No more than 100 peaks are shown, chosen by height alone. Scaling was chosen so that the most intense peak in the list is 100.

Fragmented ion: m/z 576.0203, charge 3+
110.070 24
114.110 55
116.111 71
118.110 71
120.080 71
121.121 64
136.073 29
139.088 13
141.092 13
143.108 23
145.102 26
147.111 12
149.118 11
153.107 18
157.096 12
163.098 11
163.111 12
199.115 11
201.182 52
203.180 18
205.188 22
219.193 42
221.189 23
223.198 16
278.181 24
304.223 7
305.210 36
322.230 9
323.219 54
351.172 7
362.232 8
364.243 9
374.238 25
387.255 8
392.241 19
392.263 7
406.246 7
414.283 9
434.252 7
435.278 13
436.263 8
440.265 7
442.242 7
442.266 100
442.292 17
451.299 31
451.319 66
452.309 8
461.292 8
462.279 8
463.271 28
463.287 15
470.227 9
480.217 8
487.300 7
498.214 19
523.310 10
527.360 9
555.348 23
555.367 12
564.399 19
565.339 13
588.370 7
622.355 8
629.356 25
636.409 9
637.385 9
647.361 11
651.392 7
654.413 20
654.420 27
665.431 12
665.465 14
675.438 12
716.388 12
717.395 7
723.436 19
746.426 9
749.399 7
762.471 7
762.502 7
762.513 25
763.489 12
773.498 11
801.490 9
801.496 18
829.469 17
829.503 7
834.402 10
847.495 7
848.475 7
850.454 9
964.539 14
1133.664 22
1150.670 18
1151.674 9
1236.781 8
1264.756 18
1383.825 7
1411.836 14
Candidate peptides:
- (itraq8)-HIVFYPTLK(itraq8) (99%)
Modifications: an iTRAQ 8-plex tag on the N-terminus and an iTRAQ 8-plex tag on K9 | Formula: C70[13C]14H132N18[15N]2O18 | Matched intensity: 39% | Backbone bonds with an ion: 7 of 8 | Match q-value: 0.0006 | Observed mass: 1725.039 Da | Residues the ladder does not order: P6-T7
Peak labels:
b1	442.266
reporter ion	116.111
reporter ion	118.110
y1	451.319
reporter ion	121.121
reporter ion	114.110
intact tag	305.210
immonium Y	136.073
b3	654.420
b8-18^2	629.356
b2^2	278.181
immonium H	110.070
b2	555.348
b4-18^2	392.241
y2	564.399
y5^2	463.287
b5	964.539
a4	773.498
b4	801.490
a1	414.283
b3-18	636.409
a2	527.360
y4	762.502

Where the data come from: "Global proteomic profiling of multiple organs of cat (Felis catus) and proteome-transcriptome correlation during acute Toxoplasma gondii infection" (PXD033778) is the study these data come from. The biological material was derived from Felis catus. Sample details: time: 7 days post-infection. Protease: trypsin. Measurements were performed with TripleTOF 5600 as the instrument.